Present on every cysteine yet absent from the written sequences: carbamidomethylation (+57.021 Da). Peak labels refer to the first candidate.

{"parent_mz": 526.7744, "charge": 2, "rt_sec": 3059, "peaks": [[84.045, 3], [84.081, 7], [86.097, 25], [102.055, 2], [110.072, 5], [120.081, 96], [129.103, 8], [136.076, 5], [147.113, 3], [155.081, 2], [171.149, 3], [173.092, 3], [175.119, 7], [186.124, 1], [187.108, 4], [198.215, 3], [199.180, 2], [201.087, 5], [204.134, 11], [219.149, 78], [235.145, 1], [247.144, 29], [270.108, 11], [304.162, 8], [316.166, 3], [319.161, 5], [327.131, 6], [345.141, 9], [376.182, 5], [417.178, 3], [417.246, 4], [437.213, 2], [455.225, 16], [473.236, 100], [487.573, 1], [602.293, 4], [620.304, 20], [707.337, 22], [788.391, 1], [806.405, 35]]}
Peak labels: y1 +K (147.11), y2 +G (204.13), y3 +D (319.16), y4 +G (376.18), y5 +P (473.24), y6 +F (620.30), y7 +S (707.34), y8 +V (806.41), b2 +FV (247.14), y1-H2O (129.10), y2-H2O (186.12), y2-NH3 (187.11), y5-H2O (455.23), y6-H2O (602.29), y8-H2O (788.39), a2 (219.15), internal PG (155.08), internal PGD (270.11), internal PGDG (327.13), internal FPGD (417.18), Imm-K-NH3 (84.08), Imm-F (120.08)
Possible sequences:
  FVVSFPGDGK (99%)
Mods: none
Chemical formula: C50H73N11O14
Calculated mass: 1051.5338 Da
Error: +0.4 ppm
Explained intensity: 83%
From protein: Kinesin heavy chain (A0A3Q0KBF8)
Residues: 25-34
Observed mass: 1051.534 Da
Order not fixed by the main ion series: F1-V2

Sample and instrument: Sample from Schistosoma mansoni. Recorded for this sample: material: esophageal fragment; time: adult, 45 days after mouse infection. Digestion protease: trypsin.